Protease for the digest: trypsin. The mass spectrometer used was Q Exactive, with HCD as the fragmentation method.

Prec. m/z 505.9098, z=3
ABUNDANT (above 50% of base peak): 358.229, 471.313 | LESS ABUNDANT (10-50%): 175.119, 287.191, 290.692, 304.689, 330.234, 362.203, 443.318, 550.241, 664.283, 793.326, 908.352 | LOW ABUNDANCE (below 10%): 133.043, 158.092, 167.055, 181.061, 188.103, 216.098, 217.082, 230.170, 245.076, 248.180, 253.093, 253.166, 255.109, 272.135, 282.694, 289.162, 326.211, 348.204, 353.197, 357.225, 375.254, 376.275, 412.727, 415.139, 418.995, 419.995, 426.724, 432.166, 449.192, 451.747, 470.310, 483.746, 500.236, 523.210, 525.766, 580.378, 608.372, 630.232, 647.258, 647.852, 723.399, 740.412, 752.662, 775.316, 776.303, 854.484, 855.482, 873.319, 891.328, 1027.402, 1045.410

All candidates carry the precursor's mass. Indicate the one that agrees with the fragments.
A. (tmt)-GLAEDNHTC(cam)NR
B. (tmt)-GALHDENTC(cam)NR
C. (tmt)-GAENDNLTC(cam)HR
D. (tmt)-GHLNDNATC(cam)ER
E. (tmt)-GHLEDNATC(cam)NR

Option B: (tmt)-GALHDENTC(cam)NR.

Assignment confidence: secure, 99%
Fragment matches: 175.119 (y1) | 289.162 (y2) | 449.192 (y3) | 550.241 (y4) | 664.283 (y5) | 793.326 (y6) | 908.352 (y7) | 1045.410 (y8) | 523.210 (y8++) | 287.191 (b1) | 358.229 (b2) | 471.313 (b3) | 608.372 (b4) | 304.689 (b4++) | 723.399 (b5) | 362.203 (b5++) | 426.724 (b6++) | 483.746 (b7++) | 158.092 (y1-NH3) | 272.135 (y2-NH3) | 432.166 (y3-NH3) | 647.258 (y5-NH3) | 775.316 (y6-H2O) | 776.303 (y6-NH3) | 891.328 (y7-NH3) | 1027.402 (y8-H2O) | 353.197 (b5-H2O++) | 330.234 (a2) | 443.318 (a3) | 580.378 (a4) | 500.236 (precursor-NH3+++) | 188.103 (NT-CO internal) | 216.098 (NT internal) | 217.082 (DE-CO internal) | 245.076 (DE internal) | 253.093 (HD internal) | 133.043 (immonium C(cam)) | 230.170 (whole tag)